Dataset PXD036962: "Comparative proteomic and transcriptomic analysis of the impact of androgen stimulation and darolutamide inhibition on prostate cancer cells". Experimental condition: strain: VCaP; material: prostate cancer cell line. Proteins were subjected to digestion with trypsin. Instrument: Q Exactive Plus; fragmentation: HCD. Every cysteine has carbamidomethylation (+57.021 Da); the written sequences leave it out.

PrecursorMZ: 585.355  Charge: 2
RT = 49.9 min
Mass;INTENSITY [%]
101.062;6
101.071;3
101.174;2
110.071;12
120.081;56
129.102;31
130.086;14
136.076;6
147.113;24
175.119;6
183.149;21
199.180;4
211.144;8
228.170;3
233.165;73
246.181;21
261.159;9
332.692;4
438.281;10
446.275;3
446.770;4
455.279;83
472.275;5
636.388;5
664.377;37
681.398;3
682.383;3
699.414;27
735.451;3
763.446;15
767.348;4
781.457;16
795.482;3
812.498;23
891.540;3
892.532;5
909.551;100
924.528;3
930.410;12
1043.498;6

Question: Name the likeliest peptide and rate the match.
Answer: FIPLARPEVK (confidence 99%)

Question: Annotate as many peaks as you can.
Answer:
imm F: 120.081
y1-H2O: 129.102
y1-NH3: 130.086
y1: 147.113
IP-CO internal: 183.149
IP internal: 211.144
y2-H2O: 228.170
a2: 233.165
y2: 246.181
b2: 261.159
PLAR internal: 438.281
y8-H2O^2: 446.275
y8-NH3^2: 446.770
y8^2: 455.279
y4: 472.275
PLARPE internal: 664.377
y6-NH3: 682.383
y6: 699.414
b7: 795.482
y7: 812.498
y8-H2O: 891.540
y8-NH3: 892.532
y8: 909.551
b8: 924.528

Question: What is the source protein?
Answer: Deoxynucleoside triphosphate triphosphohydrolase SAMHD1 (SAMHD1, Q9Y3Z3), residues 221 to 230.